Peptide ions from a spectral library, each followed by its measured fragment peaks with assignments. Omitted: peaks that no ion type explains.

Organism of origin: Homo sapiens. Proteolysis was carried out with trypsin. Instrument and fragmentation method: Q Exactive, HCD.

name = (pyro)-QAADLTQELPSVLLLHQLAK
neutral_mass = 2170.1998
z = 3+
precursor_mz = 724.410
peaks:
{185.09, 78} (PS internal)
{187.07, 225} (AD internal)
{201.12, 239} (y2-17)
{215.14, 214} (LT internal)
{218.15, 161} (y2)
{226.12, 187} (a3)
{227.18, 85} (LL internal)
{229.12, 146} (DL internal)
{230.11, 478} (TQ internal)
{243.14, 149} (EL internal)
{254.11, 294} (b3)
{258.11, 267} (QE internal)
{266.15, 134} (PSV-18 internal)
{284.16, 150} (PSV internal)
{341.15, 290} (a4)
{359.16, 584} (TQE internal)
{369.14, 999} (b4)
{371.19, 80} (QEL internal)
{397.24, 77} (LPSV internal)
{459.29, 166} (y4)
{565.26, 188} (b6-18)
{583.27, 135} (b6)
{596.35, 362} (y5)
{609.89, 367} (y11^2+)
{709.43, 271} (y6)
{822.52, 248} (y7)
{935.61, 280} (y8)
{1218.76, 942} (y11)
$$$$
Chance of being right: 0.99